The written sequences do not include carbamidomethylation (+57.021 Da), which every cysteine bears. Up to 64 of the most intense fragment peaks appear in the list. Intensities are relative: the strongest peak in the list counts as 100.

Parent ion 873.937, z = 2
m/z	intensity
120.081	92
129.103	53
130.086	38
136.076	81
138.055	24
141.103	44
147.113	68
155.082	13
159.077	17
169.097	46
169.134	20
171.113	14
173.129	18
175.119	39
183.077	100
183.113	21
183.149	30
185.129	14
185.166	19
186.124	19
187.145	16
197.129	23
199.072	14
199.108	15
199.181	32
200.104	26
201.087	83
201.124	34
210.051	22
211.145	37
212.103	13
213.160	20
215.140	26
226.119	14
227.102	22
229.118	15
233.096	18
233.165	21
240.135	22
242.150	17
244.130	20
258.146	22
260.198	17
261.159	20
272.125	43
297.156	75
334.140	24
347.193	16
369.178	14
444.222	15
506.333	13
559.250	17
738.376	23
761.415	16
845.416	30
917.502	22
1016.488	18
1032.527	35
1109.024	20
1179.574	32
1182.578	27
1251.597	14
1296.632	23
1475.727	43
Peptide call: [Acetyl]-SAAPAQFDGVETALAEK (99%)
PTMs: acetylation on the N-terminus; Monoisotopic mass: 1745.8472 Da; From protein: Beta-ureidopropionase (upb-1, Q19437); Species: Caenorhabditis elegans; Measured neutral mass: 1745.859 Da; Order taken from the database: S1-A2, A5-Q6, G9-V10, E11-L14, A15-E16
Annotation:
mz,ion
183.077,b2-H2O
120.081,imm F
201.087,b2
297.156,int PAQ
147.113,y1
129.103,y1-H2O
272.125,b3
1475.727,y14
130.086,y1-NH3
1032.527,y10
1179.574,y11
738.376,y14++
258.146,y2-H2O
917.502,y9
240.135,int AAP
244.130,a3
559.250,int PAQFD
761.415,y7
347.193,y3
444.222,int PAQF
369.178,b4

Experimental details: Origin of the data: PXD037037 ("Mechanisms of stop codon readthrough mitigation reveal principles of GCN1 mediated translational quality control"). Species in the dataset: Caenorhabditis elegans and Homo sapiens. Cleaved with trypsin. Spectra from Q Exactive HF, fragmentation method HCD.